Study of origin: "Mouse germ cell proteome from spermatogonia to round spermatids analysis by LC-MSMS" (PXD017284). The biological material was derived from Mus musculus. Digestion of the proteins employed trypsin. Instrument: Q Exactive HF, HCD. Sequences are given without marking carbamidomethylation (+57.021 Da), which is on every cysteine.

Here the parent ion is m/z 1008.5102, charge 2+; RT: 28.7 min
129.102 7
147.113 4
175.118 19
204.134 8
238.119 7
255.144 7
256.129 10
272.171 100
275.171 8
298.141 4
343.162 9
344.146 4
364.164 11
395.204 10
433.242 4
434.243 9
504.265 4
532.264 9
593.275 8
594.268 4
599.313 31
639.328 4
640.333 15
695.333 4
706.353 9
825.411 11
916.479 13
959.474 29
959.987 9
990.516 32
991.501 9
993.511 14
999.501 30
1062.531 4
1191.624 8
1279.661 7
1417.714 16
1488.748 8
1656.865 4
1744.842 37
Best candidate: SPASPAPEAVQRPEPTEPR 90%
Modified residues: none; Elemental formula: C86H138N26O30; Bond coverage: 8 of 18; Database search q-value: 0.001; From protein: Protein kintoun (Dnaaf2, Q8BPI1); Precursor neutral mass: 2015.006 Da
Fragment annotation:
  175.118 y1
  238.119 b3-H2O
  255.144 y2-NH3
  256.129 b3
  272.171 y2
  298.141 internal APE
  343.162 b4
  599.313 y5
  640.333 y11(2+)
  825.411 y7
  916.479 y17(2+)
  999.501 parent-H2O(2+)
  1191.624 b12
  1279.661 y11
  1417.714 b14
  1488.748 y13-NH3
  1656.865 y15-NH3
  1744.842 b17